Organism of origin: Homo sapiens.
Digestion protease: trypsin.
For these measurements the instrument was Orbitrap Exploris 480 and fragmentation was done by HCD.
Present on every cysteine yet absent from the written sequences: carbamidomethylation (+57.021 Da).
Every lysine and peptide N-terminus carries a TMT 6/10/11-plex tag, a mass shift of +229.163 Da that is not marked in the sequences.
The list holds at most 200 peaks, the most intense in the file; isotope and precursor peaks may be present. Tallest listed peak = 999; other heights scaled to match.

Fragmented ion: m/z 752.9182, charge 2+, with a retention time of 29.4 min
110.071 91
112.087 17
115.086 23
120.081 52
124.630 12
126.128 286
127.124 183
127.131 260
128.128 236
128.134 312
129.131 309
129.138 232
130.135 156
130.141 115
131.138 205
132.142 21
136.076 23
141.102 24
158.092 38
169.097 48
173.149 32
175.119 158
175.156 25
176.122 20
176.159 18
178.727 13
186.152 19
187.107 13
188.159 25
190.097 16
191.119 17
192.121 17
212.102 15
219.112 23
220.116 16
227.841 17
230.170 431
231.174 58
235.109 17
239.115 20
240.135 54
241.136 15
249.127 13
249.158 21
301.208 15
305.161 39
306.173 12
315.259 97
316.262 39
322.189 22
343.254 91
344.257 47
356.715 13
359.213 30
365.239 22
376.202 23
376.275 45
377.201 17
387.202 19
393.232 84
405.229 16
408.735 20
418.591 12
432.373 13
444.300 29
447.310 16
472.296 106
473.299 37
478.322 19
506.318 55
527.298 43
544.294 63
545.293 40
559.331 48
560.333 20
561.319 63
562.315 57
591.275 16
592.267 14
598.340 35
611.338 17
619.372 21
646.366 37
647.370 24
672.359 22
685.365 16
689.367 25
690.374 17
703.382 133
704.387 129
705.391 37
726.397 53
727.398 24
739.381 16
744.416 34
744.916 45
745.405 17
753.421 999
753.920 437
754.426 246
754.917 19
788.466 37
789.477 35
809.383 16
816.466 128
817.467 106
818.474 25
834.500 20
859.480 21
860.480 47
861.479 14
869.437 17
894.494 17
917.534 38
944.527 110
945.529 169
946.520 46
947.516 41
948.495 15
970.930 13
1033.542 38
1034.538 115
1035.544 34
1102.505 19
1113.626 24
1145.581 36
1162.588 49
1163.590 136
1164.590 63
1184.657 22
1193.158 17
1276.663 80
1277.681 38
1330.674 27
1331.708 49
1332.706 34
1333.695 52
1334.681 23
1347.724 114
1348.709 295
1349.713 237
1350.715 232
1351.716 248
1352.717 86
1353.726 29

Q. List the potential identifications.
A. LQ[+0.9840]SSGIQPAAFR
P(correct): 99%

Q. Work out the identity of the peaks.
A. y1 = 175.119, y2 = 322.189, y3 = 393.232, y5 = 561.319, y6 = 689.367, y8 = 859.480, y9 = 946.520, y10 = 1033.542, y11 = 1162.588, b1 = 343.254, b2 = 472.296, b3 = 559.331, b4 = 646.366, b5 = 703.382, b6 = 816.466, b7 = 944.527, y1-NH3 = 158.092, y2-NH3 = 305.161, y3-NH3 = 376.202, y5-NH3 = 544.294, y6-NH3 = 672.359, y11-NH3 = 1145.581, b5-H2O = 685.365, a1 = 315.259, a2 = 444.300, prec-NH3²⁺ = 744.416, PAA internal = 240.135, PAAF internal = 387.202, imm. R-NH3 = 112.087, imm. F = 120.081, tag ion = 230.170, tag reporter = 126.128, tag reporter = 127.124, tag reporter = 127.131, tag reporter = 128.128, tag reporter = 128.134, tag reporter = 129.131, tag reporter = 129.138, tag reporter = 130.135, tag reporter = 130.141, tag reporter = 131.138, tag reporter M+1 = 132.142, y1 M+1 = 176.122, tag ion M+1 = 231.174, PAA internal M+1 = 241.136, a1 M+1 = 316.262, b1 M+1 = 344.257, b2 M+1 = 473.299, y5-NH3 M+1 = 545.293, b3 M+1 = 560.333, b4 M+1 = 647.370, y6 M+1 = 690.374, prec-NH3²⁺ M+1 = 744.916, b6 M+1 = 817.467, b6 M+2 = 818.474, y9 M+1 = 947.516

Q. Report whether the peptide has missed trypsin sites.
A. No missed sites.

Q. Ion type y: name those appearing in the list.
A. y1, y2, y3, y5, y6, y8, y9, y10 and y11.